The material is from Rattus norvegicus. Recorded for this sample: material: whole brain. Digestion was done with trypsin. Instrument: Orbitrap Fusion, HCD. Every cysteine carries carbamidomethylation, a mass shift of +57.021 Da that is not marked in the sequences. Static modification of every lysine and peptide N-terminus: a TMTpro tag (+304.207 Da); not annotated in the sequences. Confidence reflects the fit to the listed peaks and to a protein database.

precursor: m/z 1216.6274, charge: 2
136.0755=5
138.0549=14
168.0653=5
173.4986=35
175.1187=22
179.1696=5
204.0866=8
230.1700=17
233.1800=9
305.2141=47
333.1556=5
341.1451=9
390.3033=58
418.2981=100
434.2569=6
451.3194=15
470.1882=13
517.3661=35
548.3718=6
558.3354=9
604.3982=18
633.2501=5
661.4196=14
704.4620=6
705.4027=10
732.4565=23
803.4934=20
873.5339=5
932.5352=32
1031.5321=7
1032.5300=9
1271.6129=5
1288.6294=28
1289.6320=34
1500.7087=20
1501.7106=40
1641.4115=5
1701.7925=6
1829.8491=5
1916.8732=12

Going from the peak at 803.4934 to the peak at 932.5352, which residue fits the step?
Difference 129.0418, in line with glutamate (E) (residue mass 129.0426).

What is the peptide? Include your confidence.
IVSGAAEPDQEYYFGQVVR
Probability correct: 0.99
Also possible: none in contention

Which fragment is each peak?
175.1187  y1
558.3354  y5
705.4027  y6
1031.5321  y8
1288.6294  y10
1500.7087  y12
418.2981  b1
517.3661  b2
604.3982  b3
661.4196  b4
732.4565  b5
803.4934  b6
932.5352  b7
1271.6129  y10-NH3
390.3033  a1
704.4620  a5
333.1556  int FGQ
341.1451  int PDQ
470.1882  int EPDQ
633.2501  int PDQEY
136.0755  imm Y
305.2141  cleaved tag
1032.5300  y8 13C
1289.6320  y10 13C

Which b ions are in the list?
b1, b2, b3, b4, b5, b6 and b7.

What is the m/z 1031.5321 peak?
m/z 1031.5321 represents y8, namely the last 8 residues (YYFGQVVR), charge 1+.

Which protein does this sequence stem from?
Complement factor H (Cfh, Q91YB6), residues 157 to 175.

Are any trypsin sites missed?
Zero.